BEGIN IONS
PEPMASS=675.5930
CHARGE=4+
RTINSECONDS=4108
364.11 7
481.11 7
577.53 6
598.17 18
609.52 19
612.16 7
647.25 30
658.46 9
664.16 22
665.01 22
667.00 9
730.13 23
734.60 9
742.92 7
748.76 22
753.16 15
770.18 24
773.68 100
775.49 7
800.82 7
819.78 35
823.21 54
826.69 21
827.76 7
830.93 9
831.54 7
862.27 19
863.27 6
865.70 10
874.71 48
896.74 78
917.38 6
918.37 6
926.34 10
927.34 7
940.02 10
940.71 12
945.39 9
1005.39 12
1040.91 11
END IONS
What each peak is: 364.11 y3-NH3; 734.60 y14(2+); 742.92 b15(2+); 748.76 y22(3+); 770.18 y15(2+); 773.68 b24(3+); 775.49 y7; 819.78 y25(3+); 826.69 y16(2+); 831.54 b9-H2O; 862.27 y17(2+) or y26(3+); 918.37 b19-H2O(2+); 926.34 y18(2+); 1005.39 y20(2+); 1040.91 y21(2+)
Likeliest peptide: DKGGVYASAQALADHAVQAAHGLSSFK [99%]
Mods: none
Molecular formula: C118H183N35O38
Calculated mass: 2698.3463 Da
Precursor error: -1.3 ppm
Explained intensity: 40%
Bonds covered: 11 of 26
Measured neutral mass: 2698.343 Da

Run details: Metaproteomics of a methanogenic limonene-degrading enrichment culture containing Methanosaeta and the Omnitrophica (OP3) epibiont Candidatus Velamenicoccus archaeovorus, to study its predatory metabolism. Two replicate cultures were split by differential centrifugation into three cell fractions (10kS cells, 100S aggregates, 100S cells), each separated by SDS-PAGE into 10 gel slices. Experimental condition: run type: fraction series; organism: Methanosaeta and Candidatus Velamenicoccus archaeovorus (enrichment culture); material: cells; medium: methanogenic medium with limonene as carbon source; fraction: gel slice 10. Protease used: trypsin. Note that the data were acquired on LTQ Orbitrap Velos with CID fragmentation. Fragment masses are of low resolution, good to about 0.5 m/z.